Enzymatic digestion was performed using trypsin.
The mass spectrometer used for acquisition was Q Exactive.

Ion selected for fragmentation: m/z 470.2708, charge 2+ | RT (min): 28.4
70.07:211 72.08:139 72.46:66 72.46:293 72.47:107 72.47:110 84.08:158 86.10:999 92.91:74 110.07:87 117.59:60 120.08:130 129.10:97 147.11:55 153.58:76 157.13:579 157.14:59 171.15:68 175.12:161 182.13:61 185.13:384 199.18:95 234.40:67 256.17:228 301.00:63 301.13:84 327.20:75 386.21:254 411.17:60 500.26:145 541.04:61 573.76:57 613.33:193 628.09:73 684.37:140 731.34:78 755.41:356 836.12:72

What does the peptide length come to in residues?
Number of residues: 10.

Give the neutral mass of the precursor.
Using (m/z − 1.00728) × 2, the mass is 938.527 Da.

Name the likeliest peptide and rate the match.
ALAALNPGGR, 0.99

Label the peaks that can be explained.
175.12 → y1 +R
386.21 → y4 +PGG
500.26 → y5 +N
613.33 → y6 +L
684.37 → y7 +A
755.41 → y8 +A
185.13 → b2 +AL
256.17 → b3 +A
327.20 → b4 +A
157.13 → a2
70.07 → Imm-P
86.10 → Imm-L/I

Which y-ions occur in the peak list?
y1, y4, y5, y6, y7 and y8.

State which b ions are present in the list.
b2, b3 and b4.

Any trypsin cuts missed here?
The peptide contains none.

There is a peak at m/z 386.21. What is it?
The ion y4 gives the peak at m/z 386.21; it corresponds to the last 4 residues (PGGR), charge 1+.